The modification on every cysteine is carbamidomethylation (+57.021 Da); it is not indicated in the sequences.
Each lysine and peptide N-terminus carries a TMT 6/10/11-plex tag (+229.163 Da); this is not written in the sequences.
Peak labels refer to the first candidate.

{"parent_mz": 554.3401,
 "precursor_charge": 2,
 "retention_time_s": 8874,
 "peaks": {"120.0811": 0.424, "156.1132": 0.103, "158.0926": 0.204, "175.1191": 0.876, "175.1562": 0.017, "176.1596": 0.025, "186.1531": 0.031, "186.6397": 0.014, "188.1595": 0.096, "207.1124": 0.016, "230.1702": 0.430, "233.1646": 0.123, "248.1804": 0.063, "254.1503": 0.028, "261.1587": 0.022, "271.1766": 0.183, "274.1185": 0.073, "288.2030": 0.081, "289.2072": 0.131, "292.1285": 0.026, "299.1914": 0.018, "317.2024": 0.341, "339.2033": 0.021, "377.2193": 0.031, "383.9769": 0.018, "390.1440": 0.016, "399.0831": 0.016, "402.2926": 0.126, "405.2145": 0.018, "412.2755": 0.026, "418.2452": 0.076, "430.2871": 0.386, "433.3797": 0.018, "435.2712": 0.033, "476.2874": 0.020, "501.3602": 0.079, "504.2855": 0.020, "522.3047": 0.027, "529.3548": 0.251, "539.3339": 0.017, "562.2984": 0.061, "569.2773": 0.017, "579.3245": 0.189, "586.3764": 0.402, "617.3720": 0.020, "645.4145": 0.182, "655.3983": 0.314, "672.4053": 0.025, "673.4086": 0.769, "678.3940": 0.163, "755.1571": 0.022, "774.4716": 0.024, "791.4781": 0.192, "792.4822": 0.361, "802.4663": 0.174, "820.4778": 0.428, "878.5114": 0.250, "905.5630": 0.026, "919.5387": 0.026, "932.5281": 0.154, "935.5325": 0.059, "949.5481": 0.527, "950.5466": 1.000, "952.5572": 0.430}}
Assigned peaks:
mz,ion
175.1191,y1 +R
288.2030,y2 +I
435.2712,y3 +F
522.3047,y4 +S
579.3245,y5 +G
678.3940,y6 +V
791.4781,y7 +L
317.2024,b1 +S
430.2871,b2 +L
529.3548,b3 +V
586.3764,b4 +G
673.4086,b5 +S
820.4778,b6 +F
158.0926,y1-NH3
271.1766,y2-NH3
418.2452,y3-NH3
562.2984,y5-NH3
412.2755,b2-H2O
655.3983,b5-H2O
802.4663,b6-H2O
289.2072,a1
402.2926,a2
501.3602,a3
645.4145,a5
792.4822,a6
233.1646,int FI-CO
261.1587,int FI
274.1185,int GSF-H2O
292.1285,int GSF
405.2145,int GSFI
120.0811,Imm-F
230.1702,cleaved tag
Shortlist:
- SLVGSFIR - 99%
Chemical formula: C48[13C]4H87N12[15N]O13
Theoretical neutral mass: 1106.6651 Da
Precursor mass error: +0.5 ppm
Bond coverage: 7 of 7
Protein match: Glutathione S-transferase omega-1 (GSTO1, P78417)
Residues: 125-132
Observed mass: 1106.666 Da
Specificity: one end was not made by the enzyme

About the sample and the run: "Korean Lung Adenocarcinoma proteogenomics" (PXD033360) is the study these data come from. The specimen is from Homo sapiens. Digestion was done with trypsin. Instrument: Q Exactive (fragmentation by HCD).